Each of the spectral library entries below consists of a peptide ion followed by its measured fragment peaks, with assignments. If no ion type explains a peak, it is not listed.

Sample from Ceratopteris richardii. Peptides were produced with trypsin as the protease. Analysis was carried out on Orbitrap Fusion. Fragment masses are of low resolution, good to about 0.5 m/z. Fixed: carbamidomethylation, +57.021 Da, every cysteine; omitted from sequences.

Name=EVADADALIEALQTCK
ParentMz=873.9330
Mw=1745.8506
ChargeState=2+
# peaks
[408.1, 39.2] y_3
[536.1, 48.1] y_4
[649.2, 35.8] y_5
[654.1, 29.2] b_7-H2O
[720.2, 59.2] y_6
[721.1, 21.3] y_6+i
[767.2, 30.0] b_8-H2O
[785.2, 47.2] b_8
[849.2, 100.0] y_7
[850.2, 49.1] y_7+i
[864.8, 53.3] p-H2O(2+)
[898.2, 32.5] b_9
[962.2, 93.9] y_8
[963.2, 49.6] y_8+i
[1027.3, 31.9] b_10
[1028.1, 16.9] b_10+i
[1075.4, 53.2] y_9
[1076.4, 28.8] y_9+i
[1098.2, 35.9] b_11
[1099.3, 31.0] b_11+i
[1146.4, 17.7] y_10
[1211.3, 50.5] b_12
[1212.3, 41.1] b_12+i
[1261.4, 24.7] y_11
[1262.3, 19.8] y_11+i
[1339.4, 26.8] b_13
Estimated confidence: confident

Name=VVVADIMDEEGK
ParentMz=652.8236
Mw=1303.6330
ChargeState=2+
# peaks
[199.2, 10.5] b_2
[298.2, 11.2] b_3
[369.2, 8.1] b_4
[462.2, 5.4] y_4
[484.3, 8.7] b_5
[553.7, 29.2] y_10(2+)
[577.2, 20.8] y_5
[578.3, 5.7] y_5+i
[597.4, 20.2] b_6
[598.3, 4.4] b_6+i
[643.6, 14.6] p-H2O(2+)
[708.3, 38.3] y_6
[709.3, 12.3] y_6+i
[728.4, 12.0] b_7
[729.3, 4.6] b_7+i
[821.3, 17.4] y_7
[822.3, 7.5] y_7+i
[843.4, 5.2] b_8
[936.4, 47.1] y_8
[937.4, 15.4] y_8+i
[972.4, 4.8] b_9
[1007.4, 53.0] y_9
[1008.4, 23.2] y_9+i
[1101.5, 10.0] b_10
[1106.5, 100.0] y_10
[1107.5, 48.1] y_10+i
Estimated confidence: confident

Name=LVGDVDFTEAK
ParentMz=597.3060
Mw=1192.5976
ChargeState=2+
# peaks
[185.2, 9.2] a_2
[213.1, 10.6] b_2
[385.2, 6.2] b_4
[484.3, 23.3] b_5
[540.7, 6.8] y_10(2+)
[710.3, 16.4] y_6
[711.4, 4.0] y_6+i
[809.3, 11.8] y_7
[810.3, 3.4] y_7+i
[924.3, 3.4] y_8
[981.4, 100.0] y_9
[982.4, 48.1] y_9+i
[1080.6, 2.9] y_10
Estimated confidence: confident